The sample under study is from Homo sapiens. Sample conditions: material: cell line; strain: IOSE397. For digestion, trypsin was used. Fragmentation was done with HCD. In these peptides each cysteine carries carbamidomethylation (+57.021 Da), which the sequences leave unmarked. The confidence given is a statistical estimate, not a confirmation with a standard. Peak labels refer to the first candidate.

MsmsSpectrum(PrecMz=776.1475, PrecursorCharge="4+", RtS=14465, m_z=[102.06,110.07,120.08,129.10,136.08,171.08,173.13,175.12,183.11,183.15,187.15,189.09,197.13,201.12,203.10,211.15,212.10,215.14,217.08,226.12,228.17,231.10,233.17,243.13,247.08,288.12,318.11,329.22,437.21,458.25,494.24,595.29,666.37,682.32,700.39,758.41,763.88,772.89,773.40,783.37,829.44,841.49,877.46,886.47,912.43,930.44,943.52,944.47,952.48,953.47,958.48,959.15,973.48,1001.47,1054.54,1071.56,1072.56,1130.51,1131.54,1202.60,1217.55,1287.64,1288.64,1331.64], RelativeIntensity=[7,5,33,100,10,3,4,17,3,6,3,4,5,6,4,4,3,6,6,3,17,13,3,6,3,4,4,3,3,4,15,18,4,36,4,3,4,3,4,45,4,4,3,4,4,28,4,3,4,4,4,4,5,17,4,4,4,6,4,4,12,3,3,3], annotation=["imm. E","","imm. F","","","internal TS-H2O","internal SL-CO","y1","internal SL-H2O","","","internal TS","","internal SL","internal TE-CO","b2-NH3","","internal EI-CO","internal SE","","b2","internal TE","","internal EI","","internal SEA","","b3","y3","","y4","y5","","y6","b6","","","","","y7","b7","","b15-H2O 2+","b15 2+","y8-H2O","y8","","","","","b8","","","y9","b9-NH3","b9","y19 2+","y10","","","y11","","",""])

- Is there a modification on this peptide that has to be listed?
  No, none to report.

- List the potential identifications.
  VKTEIEEELKSLDKEISEAFTSTGFDR (0.98)

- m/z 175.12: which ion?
  The peak at m/z 175.12 comes from y1, that is, the last residue (R), charge 1+.

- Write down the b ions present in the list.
  b2, b3, b6, b7, b8, b9 and b15.

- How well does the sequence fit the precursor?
  The m/z should be 776.1436 in theory, so the error is +5.1 ppm.